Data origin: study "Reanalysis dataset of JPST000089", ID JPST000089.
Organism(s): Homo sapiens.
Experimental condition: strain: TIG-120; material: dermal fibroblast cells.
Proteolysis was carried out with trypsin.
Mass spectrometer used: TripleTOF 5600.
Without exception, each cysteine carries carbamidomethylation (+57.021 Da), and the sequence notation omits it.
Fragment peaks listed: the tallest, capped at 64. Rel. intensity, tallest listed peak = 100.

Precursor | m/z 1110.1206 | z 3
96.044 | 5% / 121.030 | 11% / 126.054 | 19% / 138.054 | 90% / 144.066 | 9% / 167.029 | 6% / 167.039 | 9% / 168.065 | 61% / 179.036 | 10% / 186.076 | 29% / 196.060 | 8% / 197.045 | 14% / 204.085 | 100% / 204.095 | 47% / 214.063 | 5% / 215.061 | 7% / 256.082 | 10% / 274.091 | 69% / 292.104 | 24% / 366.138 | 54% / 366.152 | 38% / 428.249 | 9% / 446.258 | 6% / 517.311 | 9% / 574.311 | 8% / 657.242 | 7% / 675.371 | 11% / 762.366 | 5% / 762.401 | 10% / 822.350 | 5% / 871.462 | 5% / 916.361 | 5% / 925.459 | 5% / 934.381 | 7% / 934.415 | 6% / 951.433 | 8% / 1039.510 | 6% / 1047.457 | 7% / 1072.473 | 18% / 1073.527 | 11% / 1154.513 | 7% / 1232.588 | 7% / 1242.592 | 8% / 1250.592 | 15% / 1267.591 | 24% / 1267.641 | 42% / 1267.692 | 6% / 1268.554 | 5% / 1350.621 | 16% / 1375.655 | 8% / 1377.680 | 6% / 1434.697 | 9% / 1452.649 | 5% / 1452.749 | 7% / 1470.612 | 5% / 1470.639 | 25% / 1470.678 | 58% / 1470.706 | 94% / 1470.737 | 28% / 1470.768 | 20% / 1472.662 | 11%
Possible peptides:
#1 LDNYSTQELGK carrying about 2061 Da of N-glycan of unsettled composition - 90%
Precursor neutral mass: 3327.340 Da
Ions assigned: 138.05: oxonium HexNAc fragment; 144.07: oxonium HexNAc fragment; 168.07: oxonium HexNAc-2H2O; 186.08: oxonium HexNAc-H2O; 204.09: oxonium HexNAc; 366.14: oxonium HexHexNAc; 428.25: y4-H2O; 446.26: y4; 574.31: y5; 675.37: y6; 762.40: y7; 822.35: b7; 925.46: y8; 934.38: b8-NH3; 1039.51: y9; 1047.46: b9-NH3; 1154.51: y10; 1267.64: Y0; 1470.71: Y1